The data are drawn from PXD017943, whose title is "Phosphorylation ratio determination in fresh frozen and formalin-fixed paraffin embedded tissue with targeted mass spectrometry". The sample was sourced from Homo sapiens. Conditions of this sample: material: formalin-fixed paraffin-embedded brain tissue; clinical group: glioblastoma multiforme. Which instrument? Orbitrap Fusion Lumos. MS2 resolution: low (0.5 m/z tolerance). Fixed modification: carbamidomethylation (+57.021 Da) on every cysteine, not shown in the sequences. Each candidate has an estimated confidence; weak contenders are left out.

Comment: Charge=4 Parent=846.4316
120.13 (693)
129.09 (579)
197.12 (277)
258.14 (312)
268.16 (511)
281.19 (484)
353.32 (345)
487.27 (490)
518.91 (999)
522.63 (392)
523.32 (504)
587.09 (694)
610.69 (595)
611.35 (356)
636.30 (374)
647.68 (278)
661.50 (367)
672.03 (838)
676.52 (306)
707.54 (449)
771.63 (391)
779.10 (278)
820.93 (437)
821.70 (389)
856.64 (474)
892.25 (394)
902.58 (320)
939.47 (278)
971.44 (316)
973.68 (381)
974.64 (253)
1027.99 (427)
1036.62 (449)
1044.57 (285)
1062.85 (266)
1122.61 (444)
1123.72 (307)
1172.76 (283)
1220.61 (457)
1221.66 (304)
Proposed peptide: RPPEEPPVAAQVAAQVAAPVALPSPPT[Phospho]PSDGGTK
P(correct): 0.80
Other possibilities: RPPEEPPVAAQVAAQVAAPVALPSPPTPS[Phospho]DGGTK (0.10); RPPEEPPVAAQVAAQVAAPVALPSPPTPSDGGT[Phospho]K (0.05)
Protein: 1-phosphatidylinositol 4,5-bisphosphate phosphodiesterase delta-3 (PLCD3, Q8N3E9) | Taxon: Homo sapiens | Observed mass: 3381.697 Da
Assignments, assuming the first: 518.91 -> y10^2+, 672.03 -> b13^2+, 587.09 -> b11^2+, 129.09 -> a1 or y1-H2O, 856.64 -> b17^2+, 1220.61 -> y12, 707.54 -> b14^2+, 1036.62 -> y10, 1122.61 -> y12-H3PO4, 892.25 -> b18^2+, 771.63 -> b15^2+, 973.68 -> b9, 661.50 -> y7, 902.58 -> b8, 1221.66 -> y12 isotope, 1044.57 -> b10, 1172.76 -> b11, 939.47 -> y9, 974.64 -> b9 isotope